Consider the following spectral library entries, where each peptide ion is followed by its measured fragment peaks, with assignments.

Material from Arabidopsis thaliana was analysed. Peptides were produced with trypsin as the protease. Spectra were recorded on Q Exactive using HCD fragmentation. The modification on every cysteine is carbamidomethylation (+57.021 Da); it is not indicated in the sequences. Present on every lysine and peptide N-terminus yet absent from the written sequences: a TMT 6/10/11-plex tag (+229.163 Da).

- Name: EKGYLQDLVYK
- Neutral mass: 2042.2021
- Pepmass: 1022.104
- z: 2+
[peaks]
113.565:12
113.574:11
113.621:14
113.629:11
173.456:45
175.118:10
230.169:100 [intact tag]
248.179:12
314.202:9
359.210:14 [b1]
376.275:53 [y1]
539.337:60 [y2]
603.338:12
604.338:22
638.409:20 [y3]
646.858:41 [b7^2]
703.406:24 [b8^2]
716.469:19 [b2]
735.379:29
751.486:46 [y4]
752.947:20 [b9^2]
835.951:37
843.008:19 [y10^2]
843.512:22 [y10^2 isotope]
846.938:11
847.453:14
858.939:9
866.524:9 [y5]
934.496:19
936.551:17 [b4]
943.017:9
943.547:10
944.049:14
944.535:11
978.543:11
979.512:9
990.509:10
994.565:12 [y6]
1012.527:14
1013.096:18 [p-18^2]
1013.579:34 [p-17^2]
1049.651:11 [b5]
1050.623:9
1121.078:11
1127.462:9
1177.697:15 [b6]
1222.613:9
1292.726:65 [b7]
1327.730:18 [y9]
1387.808:9 [b8-18]
1392.793:10
1405.811:24 [b8]
1434.339:9
1504.879:29 [b9]
1580.869:10
1667.907:12
1668.989:12
1743.855:9
1815.056:10
1886.073:19
1888.119:14
1924.467:9
1925.094:12
1927.618:10
Match confidence: confident, 99%

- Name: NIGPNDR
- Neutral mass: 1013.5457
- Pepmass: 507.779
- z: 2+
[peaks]
110.071:3
158.092:12 [y1-17]
173.461:4
175.119:100 [y1]
176.159:3
188.159:4
212.103:6 [internal PN]
215.154:3
230.170:43 [intact tag]
232.140:5
248.180:7
255.108:6
273.120:7 [y2-17]
273.212:4
290.146:5 [y2]
303.183:4
316.218:9 [a1]
327.130:6 [internal PND]
342.202:3
344.212:54 [b1]
345.205:6
376.275:4
384.153:4 [internal GPND]
387.161:6 [y3-17]
399.713:10
422.767:7
429.302:21 [a2]
443.278:6
445.260:4
449.178:3
457.229:3
457.296:33 [b2]
467.187:5
473.327:4
484.214:9 [y4-17]
486.308:5
486.771:4
498.290:3
498.777:9 [p-18^2]
499.269:23 [p-17^2]
501.240:6 [y4]
514.318:61 [b3]
524.211:6
527.297:5
541.233:10 [y5-17]
558.262:26 [y5]
613.386:3
628.400:4
633.323:5
654.322:3 [y6-17]
655.394:4
671.339:20 [y6]
696.945:4
697.421:6 [a5]
725.413:15 [b5]
768.357:4
785.388:21
823.412:8 [b6-17]
839.417:9
840.438:56 [b6]
842.416:11
855.452:3
856.428:42
857.428:92
Match confidence: confident, 98%